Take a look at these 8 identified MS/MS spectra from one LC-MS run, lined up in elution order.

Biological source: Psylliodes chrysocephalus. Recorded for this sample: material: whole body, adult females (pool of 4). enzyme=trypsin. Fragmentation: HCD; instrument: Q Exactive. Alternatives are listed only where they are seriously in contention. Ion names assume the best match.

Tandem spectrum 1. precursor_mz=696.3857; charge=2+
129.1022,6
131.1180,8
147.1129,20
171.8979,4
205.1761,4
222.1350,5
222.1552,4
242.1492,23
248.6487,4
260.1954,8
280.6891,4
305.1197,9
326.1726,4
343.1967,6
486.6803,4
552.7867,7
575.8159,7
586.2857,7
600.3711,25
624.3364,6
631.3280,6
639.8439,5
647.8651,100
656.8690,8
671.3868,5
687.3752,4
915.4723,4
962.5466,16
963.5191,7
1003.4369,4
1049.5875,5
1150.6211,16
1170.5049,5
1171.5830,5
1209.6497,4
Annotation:
| m/z | ion |
|---|---|
| 147.1129 | y1 |
| 260.1954 | y2 |
| 600.3711 | y6 |
| 962.5466 | y9 |
| 1049.5875 | y10 |
| 1150.6211 | y11 |
| 575.8159 | y11(2+) |
| 639.8439 | y12(2+) |
| 242.1492 | b2 |
| 343.1967 | b3 |
| 129.1022 | y1-18 |
| 631.3280 | y12-17(2+) |
| 326.1726 | b3-17 |
| 687.3752 | parent-18(2+) |
Peptide candidates:
  IQTSPHQPSGVIK	99%
Share of listed intensity explained: 42%
Observed mass: 1390.757 Da
Order not fixed by the main ion series: P5-Q7, P8-V11

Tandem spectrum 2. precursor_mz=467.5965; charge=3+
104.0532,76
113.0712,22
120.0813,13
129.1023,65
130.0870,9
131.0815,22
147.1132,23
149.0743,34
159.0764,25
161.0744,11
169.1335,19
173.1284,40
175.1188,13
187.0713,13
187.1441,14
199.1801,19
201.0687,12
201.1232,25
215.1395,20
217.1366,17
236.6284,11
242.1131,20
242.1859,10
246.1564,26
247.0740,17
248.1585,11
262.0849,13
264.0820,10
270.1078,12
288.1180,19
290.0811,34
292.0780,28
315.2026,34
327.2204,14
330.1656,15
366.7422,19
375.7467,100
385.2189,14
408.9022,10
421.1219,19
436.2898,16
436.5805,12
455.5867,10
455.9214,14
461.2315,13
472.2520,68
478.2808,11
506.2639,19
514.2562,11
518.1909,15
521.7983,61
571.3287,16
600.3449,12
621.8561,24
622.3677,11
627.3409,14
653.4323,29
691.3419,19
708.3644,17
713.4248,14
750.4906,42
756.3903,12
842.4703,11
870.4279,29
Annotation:
| m/z | ion |
|---|---|
| 175.1188 | y1 |
| 246.1564 | y2 |
| 472.2520 | y4 |
| 236.6284 | y4(2+) |
| 600.3449 | y5 |
| 713.4248 | y6 |
| 842.4703 | y7 |
| 478.2808 | y8(2+) |
| 521.7983 | y9(2+) |
| 571.3287 | y10(2+) |
| 621.8561 | y11(2+) |
| 159.0764 | b2 |
| 242.1131 | b3-18 |
| 131.0815 | a2 |
| 330.1656 | internal SLE |
Peptide candidates:
  GTTVSLELKPEAR	99%
Share of listed intensity explained: 25%
Observed mass: 1399.768 Da
Order not fixed by the main ion series: G1-T2, P10-E11

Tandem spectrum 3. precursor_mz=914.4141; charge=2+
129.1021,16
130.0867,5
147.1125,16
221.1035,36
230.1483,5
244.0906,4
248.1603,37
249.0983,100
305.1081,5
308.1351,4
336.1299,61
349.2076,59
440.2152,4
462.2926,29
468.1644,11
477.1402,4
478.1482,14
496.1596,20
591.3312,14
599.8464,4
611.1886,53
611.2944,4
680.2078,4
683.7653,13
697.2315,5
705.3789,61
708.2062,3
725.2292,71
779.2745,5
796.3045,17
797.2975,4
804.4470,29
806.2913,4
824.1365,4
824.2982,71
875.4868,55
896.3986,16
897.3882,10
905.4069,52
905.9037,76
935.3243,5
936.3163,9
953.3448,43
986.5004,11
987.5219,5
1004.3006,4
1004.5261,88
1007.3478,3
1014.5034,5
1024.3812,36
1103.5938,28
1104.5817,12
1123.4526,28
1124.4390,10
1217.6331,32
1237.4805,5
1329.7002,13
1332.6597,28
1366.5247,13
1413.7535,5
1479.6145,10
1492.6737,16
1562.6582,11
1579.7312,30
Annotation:
| m/z | ion |
|---|---|
| 147.1125 | y1 |
| 248.1603 | y2 |
| 349.2076 | y3 |
| 462.2926 | y4 |
| 591.3312 | y5 |
| 705.3789 | y6 |
| 804.4470 | y7 |
| 875.4868 | y8 |
| 1004.5261 | y9 |
| 1103.5938 | y10 |
| 1217.6331 | y11 |
| 1332.6597 | y12 |
| 1492.6737 | y13 |
| 1579.7312 | y14 |
| 249.0983 | b2 |
| 336.1299 | b3 |
| 496.1596 | b4 |
| 611.1886 | b5 |
| 725.2292 | b6 |
| 824.2982 | b7 |
| 953.3448 | b8 |
| 1024.3812 | b9 |
| 1123.4526 | b10 |
| 1237.4805 | b11 |
| 1366.5247 | b12 |
| 683.7653 | b12(2+) |
| 1479.6145 | b13 |
| 129.1021 | y1-18 |
| 130.0867 | y1-17 |
| 230.1483 | y2-18 |
| 986.5004 | y9-18 |
| 478.1482 | b4-18 |
| 708.2062 | b6-17 |
| 806.2913 | b7-18 |
| 935.3243 | b8-18 |
| 936.3163 | b8-17 |
| 468.1644 | b8-18(2+) |
| 1007.3478 | b9-17 |
| 1562.6582 | b14-18 |
| 221.1035 | a2 |
| 308.1351 | a3 |
| 697.2315 | a6 |
| 796.3045 | a7 |
| 905.4069 | parent-18(2+) |
| 905.9037 | parent-17(2+) |
| 244.0906 | internal NE |
| 477.1402 | internal SC[+57.0215]DN |
Peptide candidates:
  [-17.0265]-QHSC[+57.0215]DNVEAVNEITTK	99%
Share of listed intensity explained: 92%
Observed mass: 1826.814 Da
Order not fixed by the main ion series: Q1-H2

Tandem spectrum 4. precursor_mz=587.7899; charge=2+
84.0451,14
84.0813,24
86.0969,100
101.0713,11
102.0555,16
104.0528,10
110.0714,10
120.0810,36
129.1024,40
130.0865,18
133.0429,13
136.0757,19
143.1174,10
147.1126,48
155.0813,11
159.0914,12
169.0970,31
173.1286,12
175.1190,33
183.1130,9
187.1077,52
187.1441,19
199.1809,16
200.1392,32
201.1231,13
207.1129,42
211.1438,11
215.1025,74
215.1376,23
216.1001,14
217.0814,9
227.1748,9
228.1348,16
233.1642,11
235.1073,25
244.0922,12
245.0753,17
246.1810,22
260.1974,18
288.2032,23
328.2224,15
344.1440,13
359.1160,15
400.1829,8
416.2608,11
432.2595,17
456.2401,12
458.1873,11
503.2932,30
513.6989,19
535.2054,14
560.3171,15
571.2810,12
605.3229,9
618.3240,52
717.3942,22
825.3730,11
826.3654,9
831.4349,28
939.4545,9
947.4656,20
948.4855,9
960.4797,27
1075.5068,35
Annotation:
| m/z | ion |
|---|---|
| 147.1126 | y1 |
| 246.1810 | y2 |
| 432.2595 | y3 |
| 503.2932 | y4 |
| 618.3240 | y5 |
| 717.3942 | y6 |
| 831.4349 | y7 |
| 960.4797 | y8 |
| 1075.5068 | y9 |
| 215.1025 | b2 |
| 344.1440 | b3 |
| 458.1873 | b4 |
| 129.1024 | y1-18 |
| 130.0865 | y1-17 |
| 187.1077 | a2 |
| 400.1829 | internal NVDA |
| 84.0451 | E-18 immonium |
| 84.0813 | K-17 immonium |
| 102.0555 | E immonium |
| 159.0914 | W immonium |
Peptide candidates:
  VDENVDAWVK	99%
Share of listed intensity explained: 41%
Observed mass: 1173.565 Da
Order not fixed by the main ion series: none

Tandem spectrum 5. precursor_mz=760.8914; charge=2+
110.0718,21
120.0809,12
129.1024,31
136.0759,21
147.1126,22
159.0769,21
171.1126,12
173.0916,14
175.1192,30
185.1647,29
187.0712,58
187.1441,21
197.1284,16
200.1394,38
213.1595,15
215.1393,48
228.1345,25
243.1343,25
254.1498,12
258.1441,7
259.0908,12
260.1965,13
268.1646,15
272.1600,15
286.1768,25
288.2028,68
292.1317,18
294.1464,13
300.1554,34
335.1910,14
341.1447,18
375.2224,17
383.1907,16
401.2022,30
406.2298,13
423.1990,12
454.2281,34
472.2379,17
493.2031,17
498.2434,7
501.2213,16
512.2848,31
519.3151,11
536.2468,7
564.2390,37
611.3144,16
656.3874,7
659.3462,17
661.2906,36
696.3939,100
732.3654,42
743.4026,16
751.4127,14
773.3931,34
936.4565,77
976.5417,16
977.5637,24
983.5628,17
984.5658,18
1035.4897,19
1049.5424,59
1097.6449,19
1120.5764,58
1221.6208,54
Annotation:
| m/z | ion |
|---|---|
| 147.1126 | y1 |
| 375.2224 | y3 |
| 512.2848 | y4 |
| 659.3462 | y5 |
| 773.3931 | y6 |
| 936.4565 | y7 |
| 1049.5424 | y8 |
| 1120.5764 | y9 |
| 1221.6208 | y10 |
| 611.3144 | y10(2+) |
| 187.0712 | b2 |
| 300.1554 | b3 |
| 401.2022 | b4 |
| 472.2379 | b5 |
| 129.1024 | y1-18 |
| 258.1441 | y2-18 |
| 383.1907 | b4-18 |
| 454.2281 | b5-18 |
| 159.0769 | a2 |
| 272.1600 | a3 |
| 173.0916 | internal TA |
| 187.1441 | internal IT-28 |
| 197.1284 | internal IT-18 |
| 215.1393 | internal IT |
| 243.1343 | internal EI |
| 268.1646 | internal ITA-18 |
| 286.1768 | internal ITA |
| 498.2434 | internal NFHV |
| 110.0718 | H immonium |
| 120.0809 | F immonium |
| 136.0759 | Y immonium |
Peptide candidates:
  GEITALYNFHVEK	99%
Share of listed intensity explained: 53%
Observed mass: 1519.768 Da
Order not fixed by the main ion series: G1-E2, V11-E12

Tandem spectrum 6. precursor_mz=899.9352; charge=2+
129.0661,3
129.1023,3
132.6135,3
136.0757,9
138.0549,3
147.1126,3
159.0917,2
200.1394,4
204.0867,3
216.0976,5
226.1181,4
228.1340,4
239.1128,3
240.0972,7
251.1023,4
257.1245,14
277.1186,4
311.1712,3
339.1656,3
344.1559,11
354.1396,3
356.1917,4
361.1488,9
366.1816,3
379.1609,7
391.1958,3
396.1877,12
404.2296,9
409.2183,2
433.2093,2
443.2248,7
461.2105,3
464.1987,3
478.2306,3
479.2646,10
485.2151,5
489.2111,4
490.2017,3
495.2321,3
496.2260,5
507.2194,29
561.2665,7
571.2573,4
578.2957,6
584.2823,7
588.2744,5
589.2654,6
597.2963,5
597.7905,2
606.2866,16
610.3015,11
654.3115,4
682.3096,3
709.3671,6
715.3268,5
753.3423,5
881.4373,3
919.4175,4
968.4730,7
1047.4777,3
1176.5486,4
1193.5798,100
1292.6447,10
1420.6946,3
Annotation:
| m/z | ion |
|---|---|
| 147.1126 | y1 |
| 479.2646 | y4 |
| 610.3015 | y5 |
| 709.3671 | y6 |
| 968.4730 | y8 |
| 1193.5798 | y10 |
| 597.2963 | y10(2+) |
| 1292.6447 | y11 |
| 1420.6946 | y12 |
| 251.1023 | b2 |
| 379.1609 | b3 |
| 507.2194 | b4 |
| 606.2866 | b5 |
| 129.1023 | y1-18 |
| 404.2296 | y3-18 |
| 1176.5486 | y10-17 |
| 361.1488 | b3-18 |
| 489.2111 | b4-18 |
| 588.2744 | b5-18 |
| 589.2654 | b5-17 |
| 578.2957 | a5 |
| 200.1394 | internal QV-28 |
| 216.0976 | internal SQ |
| 226.1181 | internal PQ |
| 228.1340 | internal QV |
| 257.1245 | internal QQ |
| 344.1559 | internal SQQ |
| 356.1917 | internal QQV |
| 443.2248 | internal SQQV |
| 464.1987 | internal MGFQ |
| 485.2151 | internal PQMQ |
| 584.2823 | internal PQMQV |
| 715.3268 | internal PQMQVM |
| 136.0757 | Y immonium |
Peptide candidates:
  YSQQVPQMQVMGFQK	99%
Share of listed intensity explained: 76%
Observed mass: 1797.856 Da
Order not fixed by the main ion series: Y1-S2, P6-Q7, M8-Q9, G12-Q14

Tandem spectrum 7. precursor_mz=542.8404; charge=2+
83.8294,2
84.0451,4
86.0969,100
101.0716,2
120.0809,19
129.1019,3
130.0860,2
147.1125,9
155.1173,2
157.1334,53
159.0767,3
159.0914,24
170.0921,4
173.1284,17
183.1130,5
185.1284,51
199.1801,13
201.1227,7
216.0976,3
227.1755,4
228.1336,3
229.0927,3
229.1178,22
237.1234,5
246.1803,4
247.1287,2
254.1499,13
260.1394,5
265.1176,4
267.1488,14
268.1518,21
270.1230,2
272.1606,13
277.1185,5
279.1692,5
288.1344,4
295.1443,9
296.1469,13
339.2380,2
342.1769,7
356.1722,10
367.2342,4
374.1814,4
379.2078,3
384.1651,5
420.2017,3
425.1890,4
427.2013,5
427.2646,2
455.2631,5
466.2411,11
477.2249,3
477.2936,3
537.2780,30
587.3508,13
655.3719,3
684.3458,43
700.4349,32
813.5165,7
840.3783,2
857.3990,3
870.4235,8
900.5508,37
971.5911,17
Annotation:
| m/z | ion |
|---|---|
| 147.1125 | y1 |
| 246.1803 | y2 |
| 587.3508 | y5 |
| 700.4349 | y6 |
| 813.5165 | y7 |
| 900.5508 | y8 |
| 971.5911 | y9 |
| 185.1284 | b2 |
| 272.1606 | b3 |
| 129.1019 | y1-18 |
| 130.0860 | y1-17 |
| 477.2936 | y9-18(2+) |
| 254.1499 | b3-18 |
| 367.2342 | b4-18 |
| 157.1334 | a2 |
| 159.0767 | internal AS |
| 173.1284 | internal SI-28 |
| 183.1130 | internal SI-18 |
| 199.1801 | internal IL-28 |
| 201.1227 | internal SI |
| 227.1755 | internal IL |
| 228.1336 | internal LN |
| 229.0927 | internal NN |
| 342.1769 | internal LNN |
| 455.2631 | internal ILNN |
| 86.0969 | L/I immonium |
Peptide candidates:
  IASILNNLVK	99%
Share of listed intensity explained: 58%
Observed mass: 1083.666 Da
Order not fixed by the main ion series: N6-L8
Probable co-eluting peptide: GGTWFASFGR, 2+, precursor 543.26. Ions: b3 216.0976, y3 379.2078, y4 466.2411, y5 537.2780, y6 684.3458, y7 870.4235

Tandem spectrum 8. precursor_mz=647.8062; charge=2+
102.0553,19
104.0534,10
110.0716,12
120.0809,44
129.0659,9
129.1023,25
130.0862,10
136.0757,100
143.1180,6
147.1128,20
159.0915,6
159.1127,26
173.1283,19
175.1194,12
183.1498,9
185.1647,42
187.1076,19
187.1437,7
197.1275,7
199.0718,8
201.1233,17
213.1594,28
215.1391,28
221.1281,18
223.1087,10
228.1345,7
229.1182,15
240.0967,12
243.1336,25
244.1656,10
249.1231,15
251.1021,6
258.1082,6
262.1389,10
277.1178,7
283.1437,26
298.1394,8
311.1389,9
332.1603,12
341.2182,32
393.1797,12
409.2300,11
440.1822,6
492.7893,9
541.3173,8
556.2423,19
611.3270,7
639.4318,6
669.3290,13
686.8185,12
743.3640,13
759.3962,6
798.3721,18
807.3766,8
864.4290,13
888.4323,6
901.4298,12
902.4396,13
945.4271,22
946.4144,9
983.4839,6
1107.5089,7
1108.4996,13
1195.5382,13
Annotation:
| m/z | ion |
|---|---|
| 147.1128 | y1 |
| 262.1389 | y2 |
| 393.1797 | y3 |
| 556.2423 | y4 |
| 669.3290 | y5 |
| 798.3721 | y6 |
| 945.4271 | y7 |
| 1108.4996 | y8 |
| 1195.5382 | y9 |
| 187.1076 | b2 |
| 902.4396 | b7 |
| 129.1023 | y1-18 |
| 130.0862 | y1-17 |
| 332.1603 | b3-18 |
| 159.1127 | a2 |
| 440.1822 | internal YFE |
| 102.0553 | E immonium |
| 104.0534 | M immonium |
| 120.0809 | F immonium |
| 136.0757 | Y immonium |
Peptide candidates:
  VSYFEIYMDK	99%
Share of listed intensity explained: 44%
Observed mass: 1293.598 Da
Order not fixed by the main ion series: none